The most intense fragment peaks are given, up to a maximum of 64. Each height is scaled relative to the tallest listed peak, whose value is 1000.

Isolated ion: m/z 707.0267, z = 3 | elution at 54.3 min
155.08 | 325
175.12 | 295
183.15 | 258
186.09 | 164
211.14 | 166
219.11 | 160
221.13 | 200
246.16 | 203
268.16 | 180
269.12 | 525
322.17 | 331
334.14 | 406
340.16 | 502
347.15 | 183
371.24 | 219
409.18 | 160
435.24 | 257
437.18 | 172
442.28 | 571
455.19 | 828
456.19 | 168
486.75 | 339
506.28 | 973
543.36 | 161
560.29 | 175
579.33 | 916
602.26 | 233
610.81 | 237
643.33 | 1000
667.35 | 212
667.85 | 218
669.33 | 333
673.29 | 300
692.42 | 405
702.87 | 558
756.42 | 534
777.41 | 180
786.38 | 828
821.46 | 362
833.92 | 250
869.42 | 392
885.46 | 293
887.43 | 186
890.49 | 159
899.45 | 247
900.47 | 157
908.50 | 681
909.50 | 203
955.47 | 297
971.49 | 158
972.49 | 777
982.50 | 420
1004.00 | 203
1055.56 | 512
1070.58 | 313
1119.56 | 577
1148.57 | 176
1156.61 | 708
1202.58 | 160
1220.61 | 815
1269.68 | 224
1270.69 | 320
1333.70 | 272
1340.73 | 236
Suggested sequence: IPGNADFALTFSELHALM[Oxidation]R
Assignment confidence: 99%
Modified residues: oxidation on M18; Calculated monoisotopic mass: 2118.0568 Da; Error: +0.7 ppm; Intensity explained: 80%; Backbone bonds with an ion: 16 of 18; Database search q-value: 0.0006; Protein: 4Fe-4S binding domain protein (HMP0721_1831, E6MIJ6); Measured neutral mass: 2118.058 Da
Fragment assignments:
mz,ion
155.08,int PG
175.12,y1
183.15,a2
186.09,int NA
211.14,b2
219.11,int FA
268.16,b3
269.12,int PGN
322.17,y5^2
334.14,int ADF
340.16,int PGNA
371.24,y3-CH4SO
435.24,y3
442.28,y4-CH4SO
455.19,int PGNAD
486.75,y8^2
506.28,y4
560.29,y9^2
579.33,y5-CH4SO
602.26,int PGNADF
610.81,y10^2
643.33,y5
667.35,y11^2
667.85,y11^2 M+1
669.33,y18^3
692.42,y6-CH4SO
702.87,y12^2
756.42,y6
786.38,b8
821.46,y7-CH4SO
833.92,y14^2
869.42,y15^2
885.46,y7
899.45,b9
955.47,y8-NH3
972.49,y8
982.50,b10-H2O
1055.56,y9-CH4SO
1119.56,y9
1156.61,y10-CH4SO
1202.58,y10-H2O
1220.61,y10
1333.70,y11
1340.73,y12-CH4SO

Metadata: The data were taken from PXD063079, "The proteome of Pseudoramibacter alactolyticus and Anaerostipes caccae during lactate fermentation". Organisms in this study: Anaerostipes caccae and Pseudoramibacter alactolyticus. Experimental condition: material: cells; time: mid-exponential phase. Proteins were proteolysed with trypsin. Recorded with HCD fragmentation (instrument: Q Exactive).